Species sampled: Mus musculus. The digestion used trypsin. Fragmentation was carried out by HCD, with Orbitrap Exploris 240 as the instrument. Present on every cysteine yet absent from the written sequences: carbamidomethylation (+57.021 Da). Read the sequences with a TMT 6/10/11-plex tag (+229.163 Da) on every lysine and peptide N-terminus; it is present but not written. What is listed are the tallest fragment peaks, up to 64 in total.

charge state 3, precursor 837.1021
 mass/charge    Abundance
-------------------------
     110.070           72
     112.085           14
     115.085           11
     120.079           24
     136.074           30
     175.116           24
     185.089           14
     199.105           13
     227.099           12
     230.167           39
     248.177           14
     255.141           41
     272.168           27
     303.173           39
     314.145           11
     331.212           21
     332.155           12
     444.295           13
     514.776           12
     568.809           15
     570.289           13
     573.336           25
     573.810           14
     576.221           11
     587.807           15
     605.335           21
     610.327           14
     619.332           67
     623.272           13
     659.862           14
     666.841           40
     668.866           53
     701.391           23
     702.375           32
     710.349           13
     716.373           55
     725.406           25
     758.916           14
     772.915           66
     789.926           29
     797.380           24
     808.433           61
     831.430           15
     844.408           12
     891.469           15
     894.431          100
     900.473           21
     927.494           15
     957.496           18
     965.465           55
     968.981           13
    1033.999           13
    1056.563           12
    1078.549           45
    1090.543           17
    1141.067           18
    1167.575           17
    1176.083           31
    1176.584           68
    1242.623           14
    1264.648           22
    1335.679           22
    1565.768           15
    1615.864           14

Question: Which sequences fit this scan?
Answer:
- TIEQSRTEASVLAPSFYQPR (confidence 0.99)

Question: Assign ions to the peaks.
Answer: immonium R-NH3 at 112.085; immonium F at 120.079; immonium Y at 136.074; y1 at 175.116; int. PS at 185.089; tag ion at 230.167; y2-NH3 at 255.141; y2 at 272.168; int. PSF-H2O at 314.145; b1 at 331.212; int. PSF at 332.155; b2 at 444.295; b7-NH3++ at 514.776; b3 at 573.336; b8++ at 587.807; int. PSFYQ at 623.272; b10++ at 666.841; b4 at 701.391; y5 at 710.349; b11++ at 716.373; b12++ at 772.915; y6 at 797.380; b13++ at 808.433; precursor-NH3+++ at 831.430; b15-H2O++ at 891.469; y7 at 894.431; b15++ at 900.473; b6-NH3 at 927.494; y8 at 965.465; y17++ at 968.981; y9 at 1078.549; y11 at 1264.648; y12 at 1335.679; y14 at 1565.768; b13 at 1615.864

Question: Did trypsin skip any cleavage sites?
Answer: The enzyme failed to cut after R6, giving a count of 1.